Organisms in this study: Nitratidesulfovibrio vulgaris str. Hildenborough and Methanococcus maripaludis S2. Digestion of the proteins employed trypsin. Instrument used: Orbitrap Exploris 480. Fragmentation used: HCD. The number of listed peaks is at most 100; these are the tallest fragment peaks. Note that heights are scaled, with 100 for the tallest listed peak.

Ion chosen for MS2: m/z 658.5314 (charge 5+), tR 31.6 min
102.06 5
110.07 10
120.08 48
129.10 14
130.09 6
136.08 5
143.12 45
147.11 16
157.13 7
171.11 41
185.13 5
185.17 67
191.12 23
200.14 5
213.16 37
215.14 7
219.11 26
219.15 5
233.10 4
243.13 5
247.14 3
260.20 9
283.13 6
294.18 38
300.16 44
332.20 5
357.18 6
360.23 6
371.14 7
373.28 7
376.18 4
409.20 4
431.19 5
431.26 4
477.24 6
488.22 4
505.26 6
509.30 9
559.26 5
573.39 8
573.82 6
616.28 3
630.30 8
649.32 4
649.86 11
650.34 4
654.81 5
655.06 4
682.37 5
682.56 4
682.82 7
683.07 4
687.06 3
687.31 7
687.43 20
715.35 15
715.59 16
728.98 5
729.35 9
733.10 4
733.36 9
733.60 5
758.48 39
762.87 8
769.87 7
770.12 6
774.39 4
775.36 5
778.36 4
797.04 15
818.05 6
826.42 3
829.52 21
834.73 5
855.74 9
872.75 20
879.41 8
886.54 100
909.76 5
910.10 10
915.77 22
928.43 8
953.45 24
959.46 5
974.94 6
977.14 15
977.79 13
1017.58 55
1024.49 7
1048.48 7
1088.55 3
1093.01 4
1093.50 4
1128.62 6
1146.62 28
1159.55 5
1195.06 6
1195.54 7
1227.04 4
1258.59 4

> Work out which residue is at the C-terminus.
K = lysine.

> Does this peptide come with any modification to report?
No reportable modification.

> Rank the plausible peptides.
IVFALENLGFHVEASHHEVAEGQHEVDFK
Est. probability: 99%
Close rivals: n/a

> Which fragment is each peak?
immonium E	102.06
immonium H	110.07
immonium F	120.08
y1-H2O	129.10
y1-NH3	130.09
y1	147.11
a2	185.17
b2	213.16
y2	294.18
VEA internal	300.16
FAL internal	332.20
LEN internal	357.18
b3	360.23
y3	409.20
b4	431.26
y13^2	762.87
y6	774.39
y21^3	797.04
y22^3	834.73
y23^3	872.75
y24^3	915.77
y25^3	953.45
y8	959.46
y17^2	974.94
y26^3	977.14
y18^2	1024.49
y19^2	1093.01
y10	1159.55
y21^2	1195.06
y11	1258.59

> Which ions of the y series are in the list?
y1, y2, y3, y6, y8, y10, y11, y13, y17, y18, y19, y21, y22, y23, y24, y25 and y26.